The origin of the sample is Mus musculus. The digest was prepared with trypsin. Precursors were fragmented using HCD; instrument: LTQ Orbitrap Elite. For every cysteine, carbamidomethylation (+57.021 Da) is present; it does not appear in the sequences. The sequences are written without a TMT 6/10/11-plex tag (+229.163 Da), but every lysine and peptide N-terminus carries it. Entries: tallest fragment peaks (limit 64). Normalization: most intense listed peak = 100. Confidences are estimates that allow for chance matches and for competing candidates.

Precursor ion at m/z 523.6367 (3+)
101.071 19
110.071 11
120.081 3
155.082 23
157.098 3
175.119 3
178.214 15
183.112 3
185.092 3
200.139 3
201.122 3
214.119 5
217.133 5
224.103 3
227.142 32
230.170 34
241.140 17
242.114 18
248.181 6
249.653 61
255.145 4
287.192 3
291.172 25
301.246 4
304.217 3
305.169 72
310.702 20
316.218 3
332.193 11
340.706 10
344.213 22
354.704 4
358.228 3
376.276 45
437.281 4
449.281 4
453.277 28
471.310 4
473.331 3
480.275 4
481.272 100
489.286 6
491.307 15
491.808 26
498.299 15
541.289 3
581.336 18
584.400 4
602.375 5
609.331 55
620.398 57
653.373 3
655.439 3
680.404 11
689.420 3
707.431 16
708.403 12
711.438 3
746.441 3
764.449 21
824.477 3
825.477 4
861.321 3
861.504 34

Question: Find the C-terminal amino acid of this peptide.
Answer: That is lysine (K).

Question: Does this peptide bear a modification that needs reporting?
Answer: No reportable modification.

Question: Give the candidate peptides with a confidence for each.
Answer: GGHQVPGSPFK
Confidence: very high, 99%

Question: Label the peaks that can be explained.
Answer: 376.276 = y1, 620.398 = y3, 310.702 = y3 2+, 707.431 = y4, 764.449 = y5, 861.504 = y6, 287.192 = b1, 344.213 = b2, 481.272 = b3, 241.140 = b3 2+, 609.331 = b4, 305.169 = b4 2+, 708.403 = b5, 354.704 = b5 2+, 689.420 = y4-H2O, 746.441 = y5-H2O, 316.218 = a2, 453.277 = a3, 581.336 = a4, 680.404 = a5, 155.082 = internal-PG, 157.098 = internal-SP-CO, 185.092 = internal-SP, 224.103 = internal-PGS-H2O, 242.114 = internal-PGS, 101.071 = Imm-Q, 110.071 = Imm-H, 120.081 = Imm-F, 230.170 = cleaved tag

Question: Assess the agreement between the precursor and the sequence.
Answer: From the calculated m/z, 523.6365, an error of +0.4 ppm follows.

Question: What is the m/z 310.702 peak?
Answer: The ion y3 2+ gives the peak at m/z 310.702; it corresponds to the last 3 residues (PFK), charge 2+.